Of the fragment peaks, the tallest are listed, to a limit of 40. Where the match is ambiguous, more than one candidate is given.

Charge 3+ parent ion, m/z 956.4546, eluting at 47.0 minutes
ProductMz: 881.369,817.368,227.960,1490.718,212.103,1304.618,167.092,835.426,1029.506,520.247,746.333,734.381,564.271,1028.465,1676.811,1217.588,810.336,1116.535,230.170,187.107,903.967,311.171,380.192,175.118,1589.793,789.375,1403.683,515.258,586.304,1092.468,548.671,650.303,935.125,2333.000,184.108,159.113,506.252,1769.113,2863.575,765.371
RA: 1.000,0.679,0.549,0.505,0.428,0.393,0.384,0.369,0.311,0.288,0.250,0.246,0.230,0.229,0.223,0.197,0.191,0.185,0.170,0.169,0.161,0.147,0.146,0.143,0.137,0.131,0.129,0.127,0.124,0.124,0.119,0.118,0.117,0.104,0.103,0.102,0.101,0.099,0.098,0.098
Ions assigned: internal VS-28 at 159.113; y1 at 175.118; internal PN-28 at 184.108; internal VS at 187.107; internal PN at 212.103; intact tag at 230.170; internal PNV at 311.171; y10-18^2 at 506.252; y10^2 at 515.258; y6 at 520.247; b4-64 at 586.304; b4 at 650.303; y8 at 734.381; b5-64 at 746.333; b5 at 810.336; b6-64 at 817.368; y9 at 835.426; b6 at 881.369; precursor-64^3 at 935.125; b8-64 at 1028.465; y10 at 1029.506; b8 at 1092.468; y11 at 1116.535; y12 at 1217.588; y13 at 1304.618; y14 at 1403.683; y15 at 1490.718; y16 at 1589.793; y17 at 1676.811
First choice: [TMT6plex]-M[Oxidation]SGEC[Carbamidomethyl]APNVSVSVSTSH[Carbamidomethyl]TTISGGGSR - 90%
Mods: a TMT 6/10/11-plex tag on the N-terminus, oxidation on M1, carbamidomethylation on C5 and carbamidomethylation on H17
Elemental formula: C111[13C]4H192N35[15N]O45S2
Calculated mass: 2866.3388 Da
Error: +1.1 ppm
Matched intensity: 78%
Backbone bonds with an ion: 16 of 25
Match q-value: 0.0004
From protein: Keratin, type II cytoskeletal 1 (KRT1, P04264)
Observed mass: 2866.342 Da
Residues whose order the peaks leave open: M1-E4, P7-N8, T19-I20, S21-S25

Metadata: This sample is of Drosophila melanogaster origin. Recorded for this sample: material: embryos; time: 18-24 h after egg laying; extract: anti-HA immunoprecipitation; mixed conditions: BRWD3-HA IP and Oregon-R control IP, 3 replicates each. Digestion was done with trypsin. Fragmentation by HCD; spectra measured on Orbitrap Fusion.